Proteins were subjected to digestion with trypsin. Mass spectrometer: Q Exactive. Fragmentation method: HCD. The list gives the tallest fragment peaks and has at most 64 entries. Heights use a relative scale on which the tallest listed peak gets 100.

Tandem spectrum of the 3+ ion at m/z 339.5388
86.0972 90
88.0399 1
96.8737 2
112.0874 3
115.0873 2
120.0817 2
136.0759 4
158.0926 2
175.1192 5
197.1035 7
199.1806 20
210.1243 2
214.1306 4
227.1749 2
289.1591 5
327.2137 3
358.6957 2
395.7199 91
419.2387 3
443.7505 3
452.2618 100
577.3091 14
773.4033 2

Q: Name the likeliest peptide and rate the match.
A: LLGRPTFGR
Est. probability: 99%
Runners-up: none close

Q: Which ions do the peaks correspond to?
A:
86.0972 → Imm-L/I
112.0874 → Imm-R-NH3
120.0817 → Imm-F
158.0926 → y1-NH3
175.1192 → y1
199.1806 → a2
214.1306 → y2-H2O
227.1749 → b2
289.1591 → y5++
327.2137 → internal LGR
358.6957 → y6-NH3++
395.7199 → y7++
443.7505 → y8-NH3++
452.2618 → y8++
577.3091 → y5
773.4033 → y7-NH3

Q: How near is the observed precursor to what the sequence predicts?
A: Error +1.8 ppm vs. calculated m/z 339.5382.

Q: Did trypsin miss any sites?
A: The peptide contains none.

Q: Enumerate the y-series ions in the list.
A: y1, y5, y7 and y8.

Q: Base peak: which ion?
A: What appears at m/z 452.2618 is y8++, namely the last 8 residues (LGRPTFGR), charge 2+.